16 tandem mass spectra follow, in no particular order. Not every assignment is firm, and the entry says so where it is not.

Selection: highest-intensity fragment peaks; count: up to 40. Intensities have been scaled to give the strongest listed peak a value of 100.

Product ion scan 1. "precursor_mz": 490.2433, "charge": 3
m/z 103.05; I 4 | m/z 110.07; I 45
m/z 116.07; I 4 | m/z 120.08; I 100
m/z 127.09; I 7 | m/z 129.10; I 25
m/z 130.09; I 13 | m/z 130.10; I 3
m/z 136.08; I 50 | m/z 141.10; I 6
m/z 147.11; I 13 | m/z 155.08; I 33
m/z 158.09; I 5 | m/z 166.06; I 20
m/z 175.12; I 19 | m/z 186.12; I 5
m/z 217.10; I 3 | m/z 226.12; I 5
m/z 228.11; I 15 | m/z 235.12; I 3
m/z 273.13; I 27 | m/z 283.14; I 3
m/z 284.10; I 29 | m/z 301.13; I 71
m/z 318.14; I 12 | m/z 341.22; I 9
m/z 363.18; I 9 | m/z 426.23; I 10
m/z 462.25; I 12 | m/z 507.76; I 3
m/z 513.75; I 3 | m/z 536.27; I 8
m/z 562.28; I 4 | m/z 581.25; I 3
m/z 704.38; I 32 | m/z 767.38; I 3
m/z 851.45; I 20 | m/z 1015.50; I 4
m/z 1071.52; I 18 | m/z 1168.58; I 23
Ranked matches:
- YHPGYFGK[Carbamidomethyl]VGMR (prob. 0.75)
Assignments: 110.07 immonium H, 120.08 immonium F, 127.09 PG-CO internal, 136.08 immonium Y, 155.08 PG internal, 158.09 y1-NH3, 175.12 y1, 235.12 HP internal, 273.13 a2, 301.13 b2, 318.14 PGY internal, 363.18 y3, 426.23 y7++, 462.25 y4, 507.76 y8++, 536.27 y9++, 704.38 y6, 851.45 y7, 1071.52 y9, 1168.58 y10

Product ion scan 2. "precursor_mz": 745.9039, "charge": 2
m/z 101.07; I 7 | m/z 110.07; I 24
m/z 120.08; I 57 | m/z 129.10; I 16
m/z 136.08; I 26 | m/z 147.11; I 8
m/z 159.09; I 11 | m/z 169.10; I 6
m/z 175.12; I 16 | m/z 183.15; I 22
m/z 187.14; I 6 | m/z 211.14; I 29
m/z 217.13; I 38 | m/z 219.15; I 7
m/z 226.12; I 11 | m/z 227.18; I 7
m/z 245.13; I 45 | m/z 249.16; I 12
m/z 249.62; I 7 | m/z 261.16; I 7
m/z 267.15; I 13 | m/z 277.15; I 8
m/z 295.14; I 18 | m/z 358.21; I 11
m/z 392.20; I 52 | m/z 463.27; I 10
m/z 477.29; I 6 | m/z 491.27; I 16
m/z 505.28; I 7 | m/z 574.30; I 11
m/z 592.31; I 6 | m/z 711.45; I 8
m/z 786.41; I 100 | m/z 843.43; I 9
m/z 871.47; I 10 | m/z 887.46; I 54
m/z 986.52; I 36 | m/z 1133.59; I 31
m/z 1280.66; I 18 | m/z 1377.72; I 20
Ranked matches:
- IPFFVTPGSE[Methyl]QVR (prob. 0.90)
Mods: methylation on E10
Chemical formula: C70H107N17O19
Source protein: Aconitate hydratase, mitochondrial (DASC09_047590, A0AAV5QRQ2)
Assignments: 101.07 immonium Q, 120.08 immonium F, 175.12 y1, 183.15 a2, 211.14 b2, 217.13 PF-CO internal, 245.13 PF internal, 267.15 FF-CO internal, 295.14 FF internal, 358.21 b3, 392.20 PFF internal, 491.27 PFFV internal, 505.28 b4, 592.31 PFFVT internal, 786.41 y7, 887.46 y8, 986.52 y9, 1133.59 y10, 1280.66 y11, 1377.72 y12

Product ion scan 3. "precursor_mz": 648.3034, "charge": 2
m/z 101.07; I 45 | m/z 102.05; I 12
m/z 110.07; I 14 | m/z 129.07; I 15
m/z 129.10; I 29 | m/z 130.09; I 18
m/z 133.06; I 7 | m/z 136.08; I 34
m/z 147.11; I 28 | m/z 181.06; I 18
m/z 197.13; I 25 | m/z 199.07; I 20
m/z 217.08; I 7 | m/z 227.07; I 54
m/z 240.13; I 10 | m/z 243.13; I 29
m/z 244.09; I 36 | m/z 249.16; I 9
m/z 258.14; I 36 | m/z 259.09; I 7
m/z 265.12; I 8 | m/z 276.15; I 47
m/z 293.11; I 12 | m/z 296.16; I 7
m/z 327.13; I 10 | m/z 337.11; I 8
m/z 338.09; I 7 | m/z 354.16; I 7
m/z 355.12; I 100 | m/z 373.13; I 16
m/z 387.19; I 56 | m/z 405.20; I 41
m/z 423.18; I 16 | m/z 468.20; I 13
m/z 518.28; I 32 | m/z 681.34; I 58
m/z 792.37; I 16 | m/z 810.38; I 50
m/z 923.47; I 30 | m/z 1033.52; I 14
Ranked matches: unassigned

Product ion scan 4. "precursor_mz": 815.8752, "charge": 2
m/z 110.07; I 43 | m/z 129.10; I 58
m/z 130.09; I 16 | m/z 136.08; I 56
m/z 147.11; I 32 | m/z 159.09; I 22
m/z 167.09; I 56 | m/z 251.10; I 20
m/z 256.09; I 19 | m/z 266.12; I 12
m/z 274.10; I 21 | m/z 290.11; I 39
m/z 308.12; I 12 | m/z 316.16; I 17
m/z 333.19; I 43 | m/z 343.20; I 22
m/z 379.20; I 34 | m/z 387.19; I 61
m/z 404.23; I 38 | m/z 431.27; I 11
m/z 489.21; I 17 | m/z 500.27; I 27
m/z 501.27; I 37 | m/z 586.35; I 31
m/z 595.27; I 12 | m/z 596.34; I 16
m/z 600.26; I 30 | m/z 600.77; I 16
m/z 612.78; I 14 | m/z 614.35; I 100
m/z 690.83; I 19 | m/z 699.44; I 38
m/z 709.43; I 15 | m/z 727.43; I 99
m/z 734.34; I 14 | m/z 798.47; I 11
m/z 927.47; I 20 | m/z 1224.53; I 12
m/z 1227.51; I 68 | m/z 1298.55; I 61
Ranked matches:
- YSGVC[Carbamidomethyl]HTDLH[Carbamidomethyl]AWK (prob. 0.50)
- YSGVC[Carbamidomethyl]HTD[Carbamidomethyl]LHAWK (prob. 0.20)
Assignments, assuming the first: 110.07 immonium H, 129.10 y1-H2O, 130.09 y1-NH3, 136.08 immonium Y, 147.11 y1, 159.09 immonium W, 251.10 b2, 266.12 H[Carbamidomethyl]A internal, 290.11 b3-H2O, 308.12 b3, 316.16 y2-NH3, 333.19 y2, 404.23 y3, 612.78 y9++, 690.83 y11++, 734.34 y12++, 927.47 y7, 1227.51 b10, 1298.55 b11

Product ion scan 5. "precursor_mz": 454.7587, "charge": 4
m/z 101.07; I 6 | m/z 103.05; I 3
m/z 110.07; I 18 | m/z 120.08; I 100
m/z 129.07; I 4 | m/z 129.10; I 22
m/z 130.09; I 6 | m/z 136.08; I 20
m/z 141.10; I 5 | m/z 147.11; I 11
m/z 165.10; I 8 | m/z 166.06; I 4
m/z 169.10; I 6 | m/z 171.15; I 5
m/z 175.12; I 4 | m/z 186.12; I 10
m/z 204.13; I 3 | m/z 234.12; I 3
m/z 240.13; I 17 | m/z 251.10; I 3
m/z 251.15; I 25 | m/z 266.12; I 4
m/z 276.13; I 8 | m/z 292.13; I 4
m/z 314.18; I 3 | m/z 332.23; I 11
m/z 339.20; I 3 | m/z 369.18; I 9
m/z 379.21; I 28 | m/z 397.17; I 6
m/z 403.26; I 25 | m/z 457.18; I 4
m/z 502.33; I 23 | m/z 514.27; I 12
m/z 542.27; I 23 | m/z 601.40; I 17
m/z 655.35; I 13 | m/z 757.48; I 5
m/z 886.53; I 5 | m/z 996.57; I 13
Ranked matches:
- IHQYLFQEGVVVAK[Carbamidomethyl]K (prob. 0.75)
Assignments: 101.07 immonium Q, 110.07 immonium H, 120.08 immonium F, 129.10 y1-H2O, 130.09 y1-NH3, 136.08 immonium Y, 147.11 y1, 251.15 b2, 266.12 HQ internal, 276.13 FQ internal, 292.13 QY internal, 332.23 y2, 379.21 b3, 403.26 y3, 502.33 y4, 514.27 a4, 542.27 b4, 601.40 y5, 655.35 b5, 886.53 y8, 996.57 y9-H2O

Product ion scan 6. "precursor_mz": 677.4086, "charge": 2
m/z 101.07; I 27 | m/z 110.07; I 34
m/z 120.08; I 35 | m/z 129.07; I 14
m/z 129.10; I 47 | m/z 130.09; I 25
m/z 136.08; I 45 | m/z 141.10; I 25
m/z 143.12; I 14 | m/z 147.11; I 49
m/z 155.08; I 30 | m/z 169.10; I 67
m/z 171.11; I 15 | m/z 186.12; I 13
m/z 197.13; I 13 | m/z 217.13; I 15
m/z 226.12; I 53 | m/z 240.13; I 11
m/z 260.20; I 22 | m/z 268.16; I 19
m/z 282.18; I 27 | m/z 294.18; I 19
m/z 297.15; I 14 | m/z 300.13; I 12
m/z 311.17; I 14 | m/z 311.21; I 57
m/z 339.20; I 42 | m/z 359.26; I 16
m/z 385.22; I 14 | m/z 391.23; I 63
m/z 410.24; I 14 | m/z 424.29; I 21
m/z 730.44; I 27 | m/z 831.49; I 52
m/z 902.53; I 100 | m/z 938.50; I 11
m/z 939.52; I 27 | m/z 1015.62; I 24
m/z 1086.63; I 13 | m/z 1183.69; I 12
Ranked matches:
- IGPALATGNTVVLK (prob. 0.99)
Mods: none
Chemical formula: C61H108N16O18
Source protein: Aldehyde dehydrogenase (NAD(P)(+)) (DASC09_052760, A0AAV5QTT3)
Assignments: 129.10 y1-H2O, 130.09 y1-NH3, 143.12 a2, 147.11 y1, 171.11 b2, 226.12 GPA internal, 260.20 y2, 268.16 b3, 282.18 PAL internal, 311.21 a4, 339.20 b4, 359.26 y3, 730.44 y7, 831.49 y8, 902.53 y9, 1015.62 y10, 1086.63 y11, 1183.69 y12

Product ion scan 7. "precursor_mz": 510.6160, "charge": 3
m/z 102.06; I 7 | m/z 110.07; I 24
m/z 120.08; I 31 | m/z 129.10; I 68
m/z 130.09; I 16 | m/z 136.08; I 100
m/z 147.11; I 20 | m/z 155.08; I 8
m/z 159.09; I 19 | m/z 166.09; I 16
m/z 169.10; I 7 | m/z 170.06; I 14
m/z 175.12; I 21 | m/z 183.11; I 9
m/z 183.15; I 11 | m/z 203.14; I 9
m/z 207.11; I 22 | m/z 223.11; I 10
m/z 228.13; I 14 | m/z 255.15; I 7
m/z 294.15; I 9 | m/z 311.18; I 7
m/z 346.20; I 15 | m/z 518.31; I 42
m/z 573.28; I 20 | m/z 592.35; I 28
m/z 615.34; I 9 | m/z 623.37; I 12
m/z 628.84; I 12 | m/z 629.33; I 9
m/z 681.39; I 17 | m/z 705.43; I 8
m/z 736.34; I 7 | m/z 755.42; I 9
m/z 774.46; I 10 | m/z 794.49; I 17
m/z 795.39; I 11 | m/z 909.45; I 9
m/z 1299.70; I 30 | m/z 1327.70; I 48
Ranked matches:
- KSEEVYPGRPLAIA (prob. 0.75)
Assignments: 102.06 immonium E, 136.08 immonium Y, 203.14 y2, 311.18 PGR internal, 573.28 b5, 592.35 PGRPLA internal, 628.84 b11++, 736.34 b6, 794.49 y8, 1299.70 a12, 1327.70 b12

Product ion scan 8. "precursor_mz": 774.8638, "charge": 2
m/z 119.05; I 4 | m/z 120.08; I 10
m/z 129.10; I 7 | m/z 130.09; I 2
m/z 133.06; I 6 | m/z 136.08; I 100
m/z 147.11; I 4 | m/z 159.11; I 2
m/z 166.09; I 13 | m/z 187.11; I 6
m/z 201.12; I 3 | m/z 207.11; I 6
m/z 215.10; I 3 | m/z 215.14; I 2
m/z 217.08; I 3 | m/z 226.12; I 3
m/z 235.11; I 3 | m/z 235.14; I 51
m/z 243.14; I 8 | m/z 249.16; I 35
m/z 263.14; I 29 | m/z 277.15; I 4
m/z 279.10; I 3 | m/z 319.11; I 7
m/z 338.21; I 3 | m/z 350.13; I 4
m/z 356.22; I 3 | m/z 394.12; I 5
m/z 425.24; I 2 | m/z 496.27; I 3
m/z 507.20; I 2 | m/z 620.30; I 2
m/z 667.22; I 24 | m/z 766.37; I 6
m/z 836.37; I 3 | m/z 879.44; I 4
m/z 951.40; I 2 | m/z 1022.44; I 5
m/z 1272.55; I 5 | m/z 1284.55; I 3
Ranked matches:
- YIDDYLNQDYVK (prob. 0.80)
Assignments: 129.10 y1-H2O, 130.09 y1-NH3, 136.08 immonium Y, 147.11 y1, 235.14 YV-CO internal, 249.16 a2, 263.14 YV internal, 277.15 b2, 279.10 DY internal, 394.12 DDY internal, 507.20 b4, 766.37 y6, 879.44 y7, 1272.55 y10

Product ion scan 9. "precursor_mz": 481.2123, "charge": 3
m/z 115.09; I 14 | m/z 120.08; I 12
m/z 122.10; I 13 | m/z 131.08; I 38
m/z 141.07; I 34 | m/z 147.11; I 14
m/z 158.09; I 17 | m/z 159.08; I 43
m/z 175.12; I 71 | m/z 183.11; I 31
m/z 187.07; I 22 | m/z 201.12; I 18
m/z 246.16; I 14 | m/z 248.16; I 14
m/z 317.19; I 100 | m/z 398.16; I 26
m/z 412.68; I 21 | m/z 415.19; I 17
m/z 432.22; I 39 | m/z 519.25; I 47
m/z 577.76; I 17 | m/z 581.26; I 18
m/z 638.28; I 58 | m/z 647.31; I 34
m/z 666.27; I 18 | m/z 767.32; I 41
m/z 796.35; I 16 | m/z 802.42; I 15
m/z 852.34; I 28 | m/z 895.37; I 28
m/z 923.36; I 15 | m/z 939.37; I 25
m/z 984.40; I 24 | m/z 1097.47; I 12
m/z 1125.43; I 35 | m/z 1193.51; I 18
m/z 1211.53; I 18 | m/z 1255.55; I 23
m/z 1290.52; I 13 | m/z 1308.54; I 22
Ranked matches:
- ADTGIAVEGASDAAR plus a calcium ion in place of two protons (+37.947 Da), site not determined (prob. 0.90)
Source protein: Plasma membrane ATPase (DASC09_048750, A0AAV5QTI6)
Assignments: 158.09 y1-NH3, 159.08 a2, 175.12 y1, 187.07 b2, 246.16 y2, 317.19 y3, 415.19 y4-NH3, 432.22 y4, 519.25 y5, 577.76 y12++, 647.31 y7, 852.34 b9, 984.40 y10, 1125.43 b12, 1255.55 y13

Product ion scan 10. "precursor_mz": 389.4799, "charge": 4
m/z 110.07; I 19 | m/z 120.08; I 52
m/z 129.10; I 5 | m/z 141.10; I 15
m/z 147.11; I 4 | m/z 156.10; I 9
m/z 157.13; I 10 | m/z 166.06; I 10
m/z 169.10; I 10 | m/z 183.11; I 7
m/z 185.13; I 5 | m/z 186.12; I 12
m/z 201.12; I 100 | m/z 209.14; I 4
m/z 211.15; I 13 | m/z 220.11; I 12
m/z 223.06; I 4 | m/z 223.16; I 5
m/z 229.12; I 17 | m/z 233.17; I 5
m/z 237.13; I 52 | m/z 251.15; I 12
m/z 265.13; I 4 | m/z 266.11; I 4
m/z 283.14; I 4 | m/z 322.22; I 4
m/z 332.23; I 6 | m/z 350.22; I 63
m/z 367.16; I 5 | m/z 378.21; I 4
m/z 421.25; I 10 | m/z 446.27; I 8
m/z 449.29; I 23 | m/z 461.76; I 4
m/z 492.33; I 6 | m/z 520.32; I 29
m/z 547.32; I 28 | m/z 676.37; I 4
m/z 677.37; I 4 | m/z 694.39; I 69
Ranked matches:
- VHLVAIDIFTNK[Carbamidomethyl]K (prob. 0.85)
- VHLVAIDIFTNKK[Carbamidomethyl] (prob. 0.05)
Mods: carbamidomethylation on K12
Chemical formula: C72H119N19O19
Source protein: Eukaryotic translation initiation factor 5A (DASC09_046330, A0AAV5QQV7)
Assignments, assuming the first: 110.07 immonium H, 120.08 immonium F, 129.10 y1-H2O, 147.11 y1, 157.13 AI-CO internal, 183.11 y4+++, 185.13 AI internal, 201.12 ID-CO internal, 209.14 a2, 223.16 HL-CO internal, 229.12 ID internal, 237.13 b2, 251.15 HL internal, 322.22 a3, 332.23 y2, 350.22 b3, 446.27 y3, 449.29 b4, 461.76 y7++, 492.33 a5, 520.32 b5, 547.32 y4, 676.37 y5-H2O, 694.39 y5

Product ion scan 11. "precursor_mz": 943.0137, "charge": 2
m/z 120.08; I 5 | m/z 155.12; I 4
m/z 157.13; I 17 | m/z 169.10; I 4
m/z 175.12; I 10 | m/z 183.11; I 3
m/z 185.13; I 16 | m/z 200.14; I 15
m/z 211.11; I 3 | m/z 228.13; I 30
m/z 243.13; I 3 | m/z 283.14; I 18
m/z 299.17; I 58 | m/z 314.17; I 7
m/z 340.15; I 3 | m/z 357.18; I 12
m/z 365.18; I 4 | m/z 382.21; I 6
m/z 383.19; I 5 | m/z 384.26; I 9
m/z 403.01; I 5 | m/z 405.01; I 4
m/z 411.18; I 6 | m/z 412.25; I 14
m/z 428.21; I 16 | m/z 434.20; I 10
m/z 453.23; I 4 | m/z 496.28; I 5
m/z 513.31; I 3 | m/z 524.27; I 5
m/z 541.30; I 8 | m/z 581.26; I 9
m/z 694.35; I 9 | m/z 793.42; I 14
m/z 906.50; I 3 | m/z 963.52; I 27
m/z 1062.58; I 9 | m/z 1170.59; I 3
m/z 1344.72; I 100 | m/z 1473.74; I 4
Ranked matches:
- ALNLEPGQVGIVLFGSDR (prob. 0.99)
Mods: none
Chemical formula: C84H137N23O26
Source protein: ATP synthase subunit alpha (DASC09_000490, A0AAV5QDC8)
Assignments: 120.08 immonium F, 157.13 a2, 175.12 y1, 185.13 b2, 200.14 LN-CO internal, 228.13 LN internal, 243.13 LE internal, 283.14 PGQ internal, 299.17 b3, 357.18 NLE internal, 382.21 PGQV internal, 384.26 a4, 412.25 b4, 434.20 y4, 524.27 b5-NH3, 541.30 b5, 581.26 y5, 694.35 y6, 793.42 y7, 906.50 y8, 963.52 y9, 1062.58 y10, 1344.72 y13

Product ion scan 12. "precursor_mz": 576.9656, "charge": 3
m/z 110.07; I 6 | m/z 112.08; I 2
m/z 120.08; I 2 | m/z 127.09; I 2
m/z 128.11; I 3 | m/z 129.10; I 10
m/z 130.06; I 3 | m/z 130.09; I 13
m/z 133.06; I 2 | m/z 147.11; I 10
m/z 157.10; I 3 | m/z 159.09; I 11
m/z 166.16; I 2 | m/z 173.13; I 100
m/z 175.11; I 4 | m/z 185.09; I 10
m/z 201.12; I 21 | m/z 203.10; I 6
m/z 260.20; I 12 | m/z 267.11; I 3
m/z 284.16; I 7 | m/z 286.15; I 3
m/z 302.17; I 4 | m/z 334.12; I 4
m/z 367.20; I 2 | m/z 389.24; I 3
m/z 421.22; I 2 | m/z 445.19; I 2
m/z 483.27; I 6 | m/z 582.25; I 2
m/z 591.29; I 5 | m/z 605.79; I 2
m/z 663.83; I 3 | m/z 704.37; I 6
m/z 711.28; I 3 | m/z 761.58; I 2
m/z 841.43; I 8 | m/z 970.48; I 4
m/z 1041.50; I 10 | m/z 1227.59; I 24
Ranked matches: none found

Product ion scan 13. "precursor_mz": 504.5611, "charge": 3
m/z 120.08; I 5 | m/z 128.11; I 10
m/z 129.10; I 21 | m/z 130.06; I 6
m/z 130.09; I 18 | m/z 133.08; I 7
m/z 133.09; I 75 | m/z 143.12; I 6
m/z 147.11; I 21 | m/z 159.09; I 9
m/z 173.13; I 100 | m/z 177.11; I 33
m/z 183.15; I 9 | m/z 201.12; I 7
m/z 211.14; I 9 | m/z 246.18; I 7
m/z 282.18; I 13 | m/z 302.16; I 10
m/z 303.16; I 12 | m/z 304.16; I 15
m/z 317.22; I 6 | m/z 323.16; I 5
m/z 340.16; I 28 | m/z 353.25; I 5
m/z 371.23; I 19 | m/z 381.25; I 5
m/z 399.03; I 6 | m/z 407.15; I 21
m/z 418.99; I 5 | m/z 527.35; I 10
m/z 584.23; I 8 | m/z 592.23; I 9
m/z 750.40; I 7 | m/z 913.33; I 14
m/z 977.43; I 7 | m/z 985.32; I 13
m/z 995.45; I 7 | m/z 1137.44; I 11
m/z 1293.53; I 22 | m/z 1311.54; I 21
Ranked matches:
- SISNDWEDPLAVK plus a calcium ion in place of two protons (+37.947 Da), site not determined (prob. 0.90)
Source protein: Hsp90 family chaperone (DASC09_009120, A0AAV5QG49)
Assignments: 129.10 y1-H2O, 130.09 y1-NH3, 147.11 y1, 159.09 immonium W, 173.13 a2, 201.12 b2, 246.18 y2, 282.18 PLA internal, 317.22 y3, 381.25 PLAV internal, 527.35 y5, 977.43 y8-H2O, 985.32 b8, 995.45 y8, 1293.53 y11-H2O, 1311.54 y11

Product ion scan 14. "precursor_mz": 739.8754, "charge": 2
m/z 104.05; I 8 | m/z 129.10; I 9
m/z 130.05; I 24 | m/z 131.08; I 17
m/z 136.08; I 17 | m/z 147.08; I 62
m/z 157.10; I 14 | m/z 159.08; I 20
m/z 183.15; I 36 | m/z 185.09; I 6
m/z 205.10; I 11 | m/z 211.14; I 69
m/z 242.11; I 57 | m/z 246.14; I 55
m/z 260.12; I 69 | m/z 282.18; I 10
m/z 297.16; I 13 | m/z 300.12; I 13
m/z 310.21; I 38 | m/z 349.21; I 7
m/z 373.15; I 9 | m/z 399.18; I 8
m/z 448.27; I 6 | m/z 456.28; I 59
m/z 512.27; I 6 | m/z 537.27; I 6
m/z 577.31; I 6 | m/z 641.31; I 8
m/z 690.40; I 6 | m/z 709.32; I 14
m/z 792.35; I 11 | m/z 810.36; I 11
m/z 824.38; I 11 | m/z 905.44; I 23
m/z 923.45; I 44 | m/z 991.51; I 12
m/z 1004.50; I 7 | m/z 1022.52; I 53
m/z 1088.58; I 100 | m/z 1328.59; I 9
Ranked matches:
- SATMP[Oxidation]ADVLEVTTK (prob. 0.85)
Mods: oxidation on P5
Chemical formula: C62H107N15O24S
Source protein: ATP-dependent RNA helicase eIF4A (DASC09_040810, A0AAV5QQD3)
Assignments: 104.05 immonium M, 129.10 y1-H2O, 131.08 a2, 159.08 b2, 242.11 b3-H2O, 260.12 b3, 300.12 P[Oxidation]AD internal, 349.21 y3, 373.15 b4-H2O, 399.18 P[Oxidation]ADV internal, 448.27 y4, 512.27 P[Oxidation]ADVL internal, 577.31 y5, 641.31 P[Oxidation]ADVLE internal, 690.40 y6, 1088.58 y10

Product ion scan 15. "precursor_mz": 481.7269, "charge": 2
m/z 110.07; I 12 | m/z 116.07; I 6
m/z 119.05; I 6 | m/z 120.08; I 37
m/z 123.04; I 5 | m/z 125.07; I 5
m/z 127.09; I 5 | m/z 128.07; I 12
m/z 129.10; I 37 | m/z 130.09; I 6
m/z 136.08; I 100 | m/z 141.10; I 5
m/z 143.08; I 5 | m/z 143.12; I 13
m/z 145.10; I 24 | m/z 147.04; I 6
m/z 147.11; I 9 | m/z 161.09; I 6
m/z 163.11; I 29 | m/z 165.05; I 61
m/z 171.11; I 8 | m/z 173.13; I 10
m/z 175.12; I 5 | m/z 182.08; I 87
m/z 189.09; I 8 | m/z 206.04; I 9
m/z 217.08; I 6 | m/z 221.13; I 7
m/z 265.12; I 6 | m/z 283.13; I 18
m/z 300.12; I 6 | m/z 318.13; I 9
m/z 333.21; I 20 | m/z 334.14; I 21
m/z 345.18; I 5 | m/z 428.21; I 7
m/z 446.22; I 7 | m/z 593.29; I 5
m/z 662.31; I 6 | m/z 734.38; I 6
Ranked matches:
- KSETFSTY (prob. 0.99)
Mods: none
Chemical formula: C43H63N9O16
Assignments: 120.08 immonium F, 136.08 immonium Y, 161.09 ST-CO internal, 182.08 y1, 189.09 ST internal, 217.08 SE internal, 265.12 y2-H2O, 283.13 y2, 300.12 SET-H2O internal, 318.13 SET internal, 345.18 b3, 428.21 b4-H2O, 446.22 b4, 593.29 b5, 662.31 b6-H2O

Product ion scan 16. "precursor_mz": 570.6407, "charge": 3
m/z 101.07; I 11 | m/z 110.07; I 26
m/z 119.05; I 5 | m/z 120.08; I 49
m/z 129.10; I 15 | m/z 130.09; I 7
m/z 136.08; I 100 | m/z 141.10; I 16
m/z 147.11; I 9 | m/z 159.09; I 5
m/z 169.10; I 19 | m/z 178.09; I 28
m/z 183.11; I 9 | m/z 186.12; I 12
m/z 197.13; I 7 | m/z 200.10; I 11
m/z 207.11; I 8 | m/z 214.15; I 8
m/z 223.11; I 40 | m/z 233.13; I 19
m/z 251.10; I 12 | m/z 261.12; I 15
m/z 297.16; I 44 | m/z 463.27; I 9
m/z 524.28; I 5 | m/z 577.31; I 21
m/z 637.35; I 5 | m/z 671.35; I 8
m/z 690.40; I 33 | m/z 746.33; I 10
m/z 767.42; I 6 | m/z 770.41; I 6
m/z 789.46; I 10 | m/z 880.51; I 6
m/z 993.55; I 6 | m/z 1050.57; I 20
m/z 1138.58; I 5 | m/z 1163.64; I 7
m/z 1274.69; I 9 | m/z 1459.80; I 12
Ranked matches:
- YSPAQIGGFVLNK[Carbamidomethyl]MK (prob. 0.70)
Assignments: 101.07 immonium Q, 120.08 immonium F, 129.10 y1-H2O, 130.09 y1-NH3, 136.08 immonium Y, 141.10 PA-CO internal, 147.11 y1, 169.10 PA internal, 200.10 AQ internal, 223.11 a2, 251.10 b2, 261.12 y2-NH3, 297.16 PAQ internal, 463.27 y3, 524.28 PAQIGG internal, 577.31 y4, 690.40 y5, 789.46 y6, 993.55 y8, 1050.57 y9, 1274.69 y11-NH3, 1459.80 y13

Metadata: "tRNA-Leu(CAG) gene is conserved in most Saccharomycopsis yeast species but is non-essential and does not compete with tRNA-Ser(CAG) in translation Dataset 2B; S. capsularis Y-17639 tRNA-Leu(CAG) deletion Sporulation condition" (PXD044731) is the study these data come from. Derived from Saccharomycopsis capsularis. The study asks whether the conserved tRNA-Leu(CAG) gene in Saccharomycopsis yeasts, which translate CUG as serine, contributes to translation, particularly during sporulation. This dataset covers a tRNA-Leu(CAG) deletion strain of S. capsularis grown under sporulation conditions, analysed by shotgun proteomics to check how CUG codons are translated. Cells scraped from YM agar after 24 days; Preomics iST lysis, LysC/trypsin digestion, optional iST fractionation; C18 nanoLC (60 or 180 min gradient) on Q Exactive, data-dependent top-12 HCD. The peptides come from proteins digested with trypsin. Instrument | Q Exactive. The software merged each recognised isotope cluster into one peak at charge 1.